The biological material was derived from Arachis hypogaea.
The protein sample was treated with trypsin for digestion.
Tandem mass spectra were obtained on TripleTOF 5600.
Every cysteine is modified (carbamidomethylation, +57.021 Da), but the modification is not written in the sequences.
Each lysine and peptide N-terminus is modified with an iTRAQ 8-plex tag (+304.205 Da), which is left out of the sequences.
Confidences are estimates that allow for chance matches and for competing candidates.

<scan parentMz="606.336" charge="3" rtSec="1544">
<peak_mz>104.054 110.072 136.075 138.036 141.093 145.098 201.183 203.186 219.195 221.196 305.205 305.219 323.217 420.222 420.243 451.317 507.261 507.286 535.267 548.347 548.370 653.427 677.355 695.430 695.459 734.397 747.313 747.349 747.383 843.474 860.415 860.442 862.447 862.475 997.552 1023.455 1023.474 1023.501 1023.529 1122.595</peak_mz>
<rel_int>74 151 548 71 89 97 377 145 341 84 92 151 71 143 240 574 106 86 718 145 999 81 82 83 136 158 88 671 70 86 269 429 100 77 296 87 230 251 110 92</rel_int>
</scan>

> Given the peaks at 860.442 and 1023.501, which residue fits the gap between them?
The match is tyrosine (Y): gap 163.059, residue mass 163.063.

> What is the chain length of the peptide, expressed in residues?
The peptide is 10 residues long.

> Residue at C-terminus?
Residue: lysine (K).

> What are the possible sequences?
* DDPDLYVFPK 99%

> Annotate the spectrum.
mz,ion
548.370,y2
535.267,b2
747.349,b4
451.317,y1
136.075,immonium Y
860.442,b5
1023.501,b6
420.243,b1
507.261,internal YVFP
695.430,y3

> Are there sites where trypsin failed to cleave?
Zero.

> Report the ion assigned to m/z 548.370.
Peak m/z 548.370 -> y2: the last 2 residues (PK), charge 1+.

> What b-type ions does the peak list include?
b1, b2, b4, b5 and b6.